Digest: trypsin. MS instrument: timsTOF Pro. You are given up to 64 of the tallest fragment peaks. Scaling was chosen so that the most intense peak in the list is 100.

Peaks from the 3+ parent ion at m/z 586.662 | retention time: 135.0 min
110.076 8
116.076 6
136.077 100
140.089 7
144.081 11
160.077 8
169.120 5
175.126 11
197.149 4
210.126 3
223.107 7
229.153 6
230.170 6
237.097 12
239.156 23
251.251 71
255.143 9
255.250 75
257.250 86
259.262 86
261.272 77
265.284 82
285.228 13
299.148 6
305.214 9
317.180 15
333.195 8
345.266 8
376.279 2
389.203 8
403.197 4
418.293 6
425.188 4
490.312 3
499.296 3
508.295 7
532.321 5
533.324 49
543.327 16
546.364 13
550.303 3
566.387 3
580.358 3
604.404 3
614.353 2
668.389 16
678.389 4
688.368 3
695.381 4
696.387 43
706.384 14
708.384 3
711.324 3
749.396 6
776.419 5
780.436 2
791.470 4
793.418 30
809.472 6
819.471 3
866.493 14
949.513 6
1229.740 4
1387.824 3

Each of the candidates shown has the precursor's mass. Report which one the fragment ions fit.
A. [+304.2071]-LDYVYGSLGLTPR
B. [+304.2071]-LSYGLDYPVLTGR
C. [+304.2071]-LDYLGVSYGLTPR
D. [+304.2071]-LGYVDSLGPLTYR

It is C, [+304.2071]-LDYLGVSYGLTPR.

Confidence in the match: almost certain
Annotated peaks: 136.077: Imm-Y, 533.324: b2, 696.387: b3, 793.418: y7, 543.327: y5, 668.389: a3, 866.493: b5, 706.384: y6, 305.214: whole tag, 255.143: y2-NH3, 418.293: b1, 809.472: b4, 949.513: y9